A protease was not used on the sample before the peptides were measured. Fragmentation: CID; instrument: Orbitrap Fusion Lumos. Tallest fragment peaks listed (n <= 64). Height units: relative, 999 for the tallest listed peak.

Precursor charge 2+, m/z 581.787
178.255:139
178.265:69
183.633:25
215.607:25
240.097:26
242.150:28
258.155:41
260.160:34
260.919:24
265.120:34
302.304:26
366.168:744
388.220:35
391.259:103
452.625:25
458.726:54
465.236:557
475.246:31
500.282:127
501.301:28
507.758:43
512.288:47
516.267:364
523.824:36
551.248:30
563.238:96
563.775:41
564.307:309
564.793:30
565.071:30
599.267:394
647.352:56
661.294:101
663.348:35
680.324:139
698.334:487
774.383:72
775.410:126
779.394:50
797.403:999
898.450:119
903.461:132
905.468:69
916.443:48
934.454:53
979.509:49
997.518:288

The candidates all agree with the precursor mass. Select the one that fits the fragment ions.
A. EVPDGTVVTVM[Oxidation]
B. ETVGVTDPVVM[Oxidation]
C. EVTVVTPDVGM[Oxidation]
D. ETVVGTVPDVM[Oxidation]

Choose A, EVPDGTVVTVM[Oxidation]. Match counts for b and y ions: 10 for A, 3 for B, 2 for C and 3 for D.

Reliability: 99%
Peak identities: b8 797.40 | y3 366.17 | y4 465.24 | b7 698.33 | b6 599.27 | y5 564.31 | b10 997.52 | b7-H2O 680.32 | b9 898.45 | y9 934.45 | b8-H2O 779.39 | b10-H2O 979.51 | y9-H2O 916.44 | y2 265.12
Another precursor seems to contribute: TRLEFQQQL, charge 2, m/z 581.81; its peaks: b2 258.16 | y2 260.16 | y3 388.22 | b4 500.28 | b5 647.35 | y5 663.35 | b6 775.41 | b7 903.46 | y7 905.47